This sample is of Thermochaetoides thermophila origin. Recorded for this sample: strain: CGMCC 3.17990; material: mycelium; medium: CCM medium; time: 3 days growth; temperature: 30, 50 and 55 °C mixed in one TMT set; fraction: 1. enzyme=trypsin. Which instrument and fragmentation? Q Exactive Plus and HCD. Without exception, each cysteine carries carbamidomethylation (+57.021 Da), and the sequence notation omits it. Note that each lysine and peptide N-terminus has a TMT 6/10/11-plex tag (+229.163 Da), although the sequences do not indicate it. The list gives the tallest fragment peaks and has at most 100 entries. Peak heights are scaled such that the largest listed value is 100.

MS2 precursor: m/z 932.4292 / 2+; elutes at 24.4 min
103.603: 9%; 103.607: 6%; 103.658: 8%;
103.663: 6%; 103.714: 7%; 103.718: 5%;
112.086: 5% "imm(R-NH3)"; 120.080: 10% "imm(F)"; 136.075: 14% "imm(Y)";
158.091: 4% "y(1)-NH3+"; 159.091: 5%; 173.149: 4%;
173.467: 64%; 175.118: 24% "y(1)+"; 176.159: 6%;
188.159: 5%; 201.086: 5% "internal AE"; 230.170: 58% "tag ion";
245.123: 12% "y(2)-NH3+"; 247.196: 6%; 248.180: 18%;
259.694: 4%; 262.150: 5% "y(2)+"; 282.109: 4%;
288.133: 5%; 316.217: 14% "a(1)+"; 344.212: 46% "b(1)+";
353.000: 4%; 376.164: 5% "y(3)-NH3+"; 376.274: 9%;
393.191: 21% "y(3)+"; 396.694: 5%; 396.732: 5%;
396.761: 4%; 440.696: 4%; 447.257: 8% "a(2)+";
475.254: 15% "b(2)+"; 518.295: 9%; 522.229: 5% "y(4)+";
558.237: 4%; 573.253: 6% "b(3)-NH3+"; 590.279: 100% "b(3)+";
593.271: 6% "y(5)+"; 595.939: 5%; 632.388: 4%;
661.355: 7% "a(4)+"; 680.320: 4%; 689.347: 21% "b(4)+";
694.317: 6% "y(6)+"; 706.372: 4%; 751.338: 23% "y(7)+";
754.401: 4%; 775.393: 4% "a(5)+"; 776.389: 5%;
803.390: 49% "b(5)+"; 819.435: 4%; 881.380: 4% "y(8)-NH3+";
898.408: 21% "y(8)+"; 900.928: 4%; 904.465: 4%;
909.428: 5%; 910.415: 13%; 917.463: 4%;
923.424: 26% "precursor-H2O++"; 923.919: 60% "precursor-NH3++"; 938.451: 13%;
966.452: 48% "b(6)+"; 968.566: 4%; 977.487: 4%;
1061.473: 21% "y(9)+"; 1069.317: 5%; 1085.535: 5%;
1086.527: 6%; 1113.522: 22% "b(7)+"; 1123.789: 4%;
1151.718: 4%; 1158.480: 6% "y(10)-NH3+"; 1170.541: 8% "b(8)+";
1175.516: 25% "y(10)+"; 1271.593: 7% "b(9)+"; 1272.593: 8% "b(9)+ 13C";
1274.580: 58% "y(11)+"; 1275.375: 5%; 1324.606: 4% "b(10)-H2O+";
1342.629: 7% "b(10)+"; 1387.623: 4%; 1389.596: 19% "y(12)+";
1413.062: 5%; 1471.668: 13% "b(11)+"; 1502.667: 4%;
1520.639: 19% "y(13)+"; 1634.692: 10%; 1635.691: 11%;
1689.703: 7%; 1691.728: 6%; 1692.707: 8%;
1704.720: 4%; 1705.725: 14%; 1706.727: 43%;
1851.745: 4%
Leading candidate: NMDVNYFGTAEMSR
Chance of being right: 99%
Mods: only the fixed ones; Share of listed intensity explained: 66%; Cleavages seen: 13 of 13; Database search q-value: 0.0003; Protein's organism: Chaetomium thermophilum; Residues the ladder does not order: none